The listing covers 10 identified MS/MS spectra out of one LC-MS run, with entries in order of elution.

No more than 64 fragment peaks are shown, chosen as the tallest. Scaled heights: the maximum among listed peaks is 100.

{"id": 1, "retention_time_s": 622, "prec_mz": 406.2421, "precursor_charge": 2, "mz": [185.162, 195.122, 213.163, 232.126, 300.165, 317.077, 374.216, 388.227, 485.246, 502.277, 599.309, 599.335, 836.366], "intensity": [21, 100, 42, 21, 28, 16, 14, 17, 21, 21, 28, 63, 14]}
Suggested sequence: VLPQQAR
Confidence: 98%
Modifications: none | Calculated mass: 810.4712 Da | Cleavages seen: 3 of 6
Ions assigned:
  374.216 y3 +QAR
  502.277 y4 +Q
  599.335 y5 +P
  300.165 y5^2
  213.163 b2 +VL
  485.246 y4-NH3
  185.162 a2

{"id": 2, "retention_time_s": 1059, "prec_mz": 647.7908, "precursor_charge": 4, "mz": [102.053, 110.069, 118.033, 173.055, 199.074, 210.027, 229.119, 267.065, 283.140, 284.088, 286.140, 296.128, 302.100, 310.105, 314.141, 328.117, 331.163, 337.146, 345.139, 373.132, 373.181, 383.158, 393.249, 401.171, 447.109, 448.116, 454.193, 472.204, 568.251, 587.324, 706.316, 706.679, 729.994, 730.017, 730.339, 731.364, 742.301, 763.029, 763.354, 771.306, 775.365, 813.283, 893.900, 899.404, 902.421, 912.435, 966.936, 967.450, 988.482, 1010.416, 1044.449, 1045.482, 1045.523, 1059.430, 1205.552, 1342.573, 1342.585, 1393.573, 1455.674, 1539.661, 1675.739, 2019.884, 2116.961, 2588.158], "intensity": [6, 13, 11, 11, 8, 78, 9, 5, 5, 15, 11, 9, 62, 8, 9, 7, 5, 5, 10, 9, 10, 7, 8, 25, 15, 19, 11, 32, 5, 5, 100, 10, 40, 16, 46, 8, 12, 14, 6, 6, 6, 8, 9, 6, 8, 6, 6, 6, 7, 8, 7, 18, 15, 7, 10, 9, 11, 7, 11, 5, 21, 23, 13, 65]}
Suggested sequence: DGEVAPSEQGYLHC[Carbamidomethyl]GPC[Carbamidomethyl]GSGHFVK
Confidence: 99%
Modifications: carbamidomethylation on C14 and carbamidomethylation on C17 | Calculated mass: 2587.1220 Da | Cleavages seen: 14 of 23
Ions assigned:
  393.249 y3 +FVK
  587.324 y5 +GH
  988.482 y9
  1045.482 y10 +G
  1342.573 y12 +HC[Carbamidomethyl]
  1455.674 y13 +L
  1675.739 y15 +GY
  902.421 y16^2 +Q
  966.936 y17^2 +E
  2019.884 y18 +S
  2116.961 y19 +P
  706.316 y19^3
  729.994 y20^3 +A
  763.029 y21^3 +V
  173.055 b2 +DG
  302.100 b3 +E
  401.171 b4 +V
  472.204 b5 +A
  893.900 y16-NH3^2
  284.088 b3-H2O
  383.158 b4-H2O
  454.193 b5-H2O
  229.119 EV internal
  286.140 GEV internal
  345.139 SEQ internal
  110.069 Imm-H

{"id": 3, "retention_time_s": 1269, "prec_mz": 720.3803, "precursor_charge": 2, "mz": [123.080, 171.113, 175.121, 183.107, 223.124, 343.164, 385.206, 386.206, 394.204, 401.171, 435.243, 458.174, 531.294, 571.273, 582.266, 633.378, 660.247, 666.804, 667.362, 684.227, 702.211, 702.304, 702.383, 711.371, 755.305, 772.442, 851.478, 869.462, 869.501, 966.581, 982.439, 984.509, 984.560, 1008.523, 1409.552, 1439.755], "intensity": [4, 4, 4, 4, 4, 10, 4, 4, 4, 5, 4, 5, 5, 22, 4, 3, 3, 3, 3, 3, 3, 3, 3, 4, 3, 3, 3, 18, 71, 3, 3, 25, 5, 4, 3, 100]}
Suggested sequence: LGGDLDPAAVNEIR
Confidence: 99%
Modifications: none | Calculated mass: 1438.7416 Da | Cleavages seen: 7 of 13
Ions assigned:
  175.121 y1 +R
  531.294 y4 +NEI
  772.442 y7 +AAV
  869.501 y8 +P
  435.243 y8^2
  984.509 y9 +D
  171.113 b2 +LG
  343.164 b4 +GD
  571.273 b6 +LD
  851.478 y8-H2O
  711.371 p-H2O^2
  1439.755 p
  401.171 GDLD internal

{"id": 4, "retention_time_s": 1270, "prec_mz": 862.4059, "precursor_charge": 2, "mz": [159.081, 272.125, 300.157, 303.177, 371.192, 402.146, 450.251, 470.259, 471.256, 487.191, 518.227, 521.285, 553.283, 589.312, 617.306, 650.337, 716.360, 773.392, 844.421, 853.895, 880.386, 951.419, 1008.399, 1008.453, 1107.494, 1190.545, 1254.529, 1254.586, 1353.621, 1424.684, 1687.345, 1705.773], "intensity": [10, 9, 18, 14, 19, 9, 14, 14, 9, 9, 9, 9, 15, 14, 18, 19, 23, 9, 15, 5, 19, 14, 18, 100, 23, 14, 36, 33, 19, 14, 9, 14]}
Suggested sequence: GELAVM[Oxidation]VGADDEAFQR
Confidence: 99%
Modifications: oxidation on M6 | Calculated mass: 1722.7883 Da | Cleavages seen: 11 of 15
Ions assigned:
  303.177 y2 +QR
  450.251 y3 +F
  521.285 y4 +A
  650.337 y5 +E
  880.386 y7 +DD
  951.419 y8 +A
  1008.453 y9 +G
  1107.494 y10 +V
  1254.529 y11 +M[Oxidation]
  1353.621 y12 +V
  300.157 b3 +GEL
  371.192 b4 +A
  470.259 b5 +V
  617.306 b6 +M[Oxidation]
  716.360 b7 +V
  773.392 b8 +G
  844.421 b9 +A
  1190.545 y11-CH4SO
  853.895 p-NH3^2

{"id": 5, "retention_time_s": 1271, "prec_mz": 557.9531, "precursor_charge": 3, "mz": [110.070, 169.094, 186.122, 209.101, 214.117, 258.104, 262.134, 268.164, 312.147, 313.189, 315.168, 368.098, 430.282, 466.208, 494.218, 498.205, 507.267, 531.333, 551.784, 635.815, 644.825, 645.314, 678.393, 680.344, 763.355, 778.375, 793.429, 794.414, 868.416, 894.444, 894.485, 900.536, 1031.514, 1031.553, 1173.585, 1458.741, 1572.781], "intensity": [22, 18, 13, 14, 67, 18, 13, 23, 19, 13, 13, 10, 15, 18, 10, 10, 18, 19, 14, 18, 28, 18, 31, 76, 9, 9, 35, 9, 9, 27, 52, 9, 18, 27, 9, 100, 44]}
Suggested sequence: VNVADAAHTDFTAIAR
Confidence: 99%
Modifications: none | Calculated mass: 1670.8376 Da | Cleavages seen: 12 of 15
Ions assigned:
  430.282 y4
  531.333 y5 +T
  678.393 y6 +F
  793.429 y7 +D
  894.485 y8 +T
  1031.514 y9 +H
  551.784 y10^2 +A
  1173.585 y11 +A
  644.825 y12^2 +D
  680.344 y13^2 +A
  1458.741 y14 +V
  1572.781 y15 +N
  214.117 b2 +VN
  313.189 b3 +V
  778.375 b8
  507.267 y9-H2O^2
  635.815 y12-H2O^2
  186.122 a2
  110.070 Imm-H

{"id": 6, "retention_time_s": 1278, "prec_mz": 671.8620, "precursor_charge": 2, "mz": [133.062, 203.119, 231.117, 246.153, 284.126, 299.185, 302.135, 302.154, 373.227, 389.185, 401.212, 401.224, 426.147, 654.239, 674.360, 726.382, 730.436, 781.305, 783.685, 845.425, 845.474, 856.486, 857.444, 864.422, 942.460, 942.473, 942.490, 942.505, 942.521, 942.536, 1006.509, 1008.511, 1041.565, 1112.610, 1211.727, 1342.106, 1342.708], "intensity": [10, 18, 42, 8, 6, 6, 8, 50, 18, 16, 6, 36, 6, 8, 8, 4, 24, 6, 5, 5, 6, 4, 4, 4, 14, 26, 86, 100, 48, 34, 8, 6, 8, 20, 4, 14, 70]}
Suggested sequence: MVAVPDAASIAAAR
Confidence: 90%
Modifications: none | Calculated mass: 1341.7075 Da | Cleavages seen: 4 of 13
Ions assigned:
  246.153 y2 +AR
  942.505 y10
  1041.565 y11 +V
  1112.610 y12 +A
  231.117 b2 +MV
  302.154 b3 +A
  401.224 b4 +V
  299.185 y3-H2O
  1008.511 b11-H2O
  203.119 a2
  373.227 a4
  284.126 PDA internal

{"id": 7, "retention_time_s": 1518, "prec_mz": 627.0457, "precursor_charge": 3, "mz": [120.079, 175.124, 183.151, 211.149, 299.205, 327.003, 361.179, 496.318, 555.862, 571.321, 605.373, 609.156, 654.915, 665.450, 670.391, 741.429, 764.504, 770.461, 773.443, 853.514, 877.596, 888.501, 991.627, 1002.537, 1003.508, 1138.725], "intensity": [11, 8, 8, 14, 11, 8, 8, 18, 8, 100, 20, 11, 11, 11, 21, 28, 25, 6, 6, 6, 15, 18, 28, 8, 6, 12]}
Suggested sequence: VGVAKPIVINFAVPIADR
Confidence: 90%
Modifications: none | Calculated mass: 1878.1091 Da | Cleavages seen: 7 of 17
Ions assigned:
  361.179 y3 +ADR
  571.321 y5 +PI
  670.391 y6 +V
  741.429 y7 +A
  888.501 y8 +F
  1002.537 y9 +N
  764.504 b8
  877.596 b9 +I
  991.627 b10 +N
  496.318 b10^2
  605.373 b12^2 +FA
  654.915 b13^2 +V
  853.514 y16-NH3^2
  120.079 Imm-F

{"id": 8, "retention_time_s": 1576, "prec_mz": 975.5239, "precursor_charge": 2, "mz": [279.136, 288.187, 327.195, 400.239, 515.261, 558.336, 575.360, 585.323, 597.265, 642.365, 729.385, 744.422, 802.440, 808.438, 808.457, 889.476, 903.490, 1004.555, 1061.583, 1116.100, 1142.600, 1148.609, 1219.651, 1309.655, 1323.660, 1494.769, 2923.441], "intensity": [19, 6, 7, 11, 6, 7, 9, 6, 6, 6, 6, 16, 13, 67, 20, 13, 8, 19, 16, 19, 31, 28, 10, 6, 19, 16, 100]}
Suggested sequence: GTLALFGAASGPVPPVDPQR
Confidence: 90%
Modifications: none | Calculated mass: 1949.0371 Da | Cleavages seen: 7 of 19
Ions assigned:
  515.261 y4
  808.438 y7 +PPV
  1004.555 y9 +PV
  1061.583 y10 +G
  1148.609 y11 +S
  1219.651 y12 +A
  1494.769 y15 +FGA
  802.440 b9
  889.476 b10 +S
  1142.600 b13 +GPV
  642.365 b7-H2O

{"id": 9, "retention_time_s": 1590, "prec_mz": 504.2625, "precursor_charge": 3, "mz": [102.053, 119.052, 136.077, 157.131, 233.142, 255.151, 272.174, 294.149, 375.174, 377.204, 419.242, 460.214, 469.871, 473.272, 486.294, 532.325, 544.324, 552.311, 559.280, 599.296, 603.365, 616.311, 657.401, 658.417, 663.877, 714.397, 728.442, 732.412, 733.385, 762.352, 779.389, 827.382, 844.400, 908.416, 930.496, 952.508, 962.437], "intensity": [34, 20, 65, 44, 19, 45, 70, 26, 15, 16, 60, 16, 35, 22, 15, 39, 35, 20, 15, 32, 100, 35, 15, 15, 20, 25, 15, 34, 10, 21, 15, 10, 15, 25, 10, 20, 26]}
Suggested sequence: ALM[Oxidation]NLGYEALFPR
Confidence: 99%
Modifications: oxidation on M3 | Calculated mass: 1509.7650 Da | Cleavages seen: 7 of 12
Ions assigned:
  272.174 y2 +PR
  419.242 y3 +F
  532.325 y4 +L
  603.365 y5 +A
  732.412 y6 +E
  952.508 y8 +GY
  559.280 b5
  616.311 b6 +G
  779.389 b7 +Y
  908.416 b8 +E
  255.151 y2-NH3
  714.397 y6-H2O
  599.296 b6-NH3
  762.352 b7-NH3
  962.437 b9-NH3
  157.131 a2
  375.174 LM[Oxidation]N internal
  136.077 Imm-Y

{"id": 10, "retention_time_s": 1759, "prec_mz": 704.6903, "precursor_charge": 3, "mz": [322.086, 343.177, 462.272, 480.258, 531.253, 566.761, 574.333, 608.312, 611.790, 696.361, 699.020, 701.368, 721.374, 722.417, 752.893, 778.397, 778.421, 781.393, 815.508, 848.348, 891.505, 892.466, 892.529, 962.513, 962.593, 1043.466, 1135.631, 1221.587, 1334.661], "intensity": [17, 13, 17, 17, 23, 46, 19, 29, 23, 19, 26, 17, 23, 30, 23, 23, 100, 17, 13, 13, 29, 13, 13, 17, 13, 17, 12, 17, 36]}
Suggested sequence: M[Oxidation]TLTDGTELTAALGIGAFADK
Confidence: 90%
Modifications: oxidation on M1 | Calculated mass: 2111.0456 Da | Cleavages seen: 4 of 20
Ions assigned:
  480.258 y4
  608.312 y6 +GA
  778.421 y8 +GI
  891.505 y9 +L
  1221.587 b12
  1334.661 b13 +L
  699.020 p-NH3^3

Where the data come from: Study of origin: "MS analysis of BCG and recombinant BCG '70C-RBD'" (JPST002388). Recorded for this sample: organism: Mycobacterium bovis BCG; medium: Sauton medium; extract: SDS-PAGE gel band, in-gel trypsin digest. The digest was prepared with trypsin. Data acquired on TripleTOF 5600.